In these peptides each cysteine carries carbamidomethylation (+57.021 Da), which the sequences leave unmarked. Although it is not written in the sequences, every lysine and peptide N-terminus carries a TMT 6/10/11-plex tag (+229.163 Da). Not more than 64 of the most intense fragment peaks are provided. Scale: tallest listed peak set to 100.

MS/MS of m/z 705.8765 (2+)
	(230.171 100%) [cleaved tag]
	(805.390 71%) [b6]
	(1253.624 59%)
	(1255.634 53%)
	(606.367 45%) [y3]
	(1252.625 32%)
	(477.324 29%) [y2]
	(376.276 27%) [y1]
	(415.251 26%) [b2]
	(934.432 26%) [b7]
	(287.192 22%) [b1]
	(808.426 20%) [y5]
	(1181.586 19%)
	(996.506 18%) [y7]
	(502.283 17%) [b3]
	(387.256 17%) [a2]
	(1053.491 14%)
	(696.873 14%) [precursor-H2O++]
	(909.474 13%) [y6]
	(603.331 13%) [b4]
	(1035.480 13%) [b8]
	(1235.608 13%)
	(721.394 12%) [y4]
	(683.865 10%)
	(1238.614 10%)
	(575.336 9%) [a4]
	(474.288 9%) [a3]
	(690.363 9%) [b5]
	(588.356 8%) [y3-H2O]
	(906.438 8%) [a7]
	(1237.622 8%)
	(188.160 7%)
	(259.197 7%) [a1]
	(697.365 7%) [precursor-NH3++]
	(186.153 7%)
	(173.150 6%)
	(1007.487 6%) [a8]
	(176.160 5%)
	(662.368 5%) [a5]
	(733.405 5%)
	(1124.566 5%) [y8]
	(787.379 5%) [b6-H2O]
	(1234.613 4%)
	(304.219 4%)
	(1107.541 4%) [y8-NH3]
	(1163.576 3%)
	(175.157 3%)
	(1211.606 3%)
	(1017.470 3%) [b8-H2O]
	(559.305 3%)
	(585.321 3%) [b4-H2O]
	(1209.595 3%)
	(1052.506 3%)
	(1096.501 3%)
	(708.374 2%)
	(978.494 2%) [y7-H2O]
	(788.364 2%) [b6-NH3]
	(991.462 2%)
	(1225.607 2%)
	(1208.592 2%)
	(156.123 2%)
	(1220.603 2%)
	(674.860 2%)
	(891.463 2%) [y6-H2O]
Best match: GQSTSDETK
Match probability: 99%
Chemical formula: C52[13C]8H101N13[15N]2O23
Theoretical neutral mass: 1409.7404 Da
Explained intensity: 66%
Precursor neutral mass: 1409.738 Da
Specificity: one end was not made by the enzyme
Order not fixed by the main ion series: none

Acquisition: The sample was obtained from Saccharomyces cerevisiae. Conditions of this sample: strain: BY4743 (diploid); material: isolated nuclei. The digestion used trypsin. The data come from Q Exactive.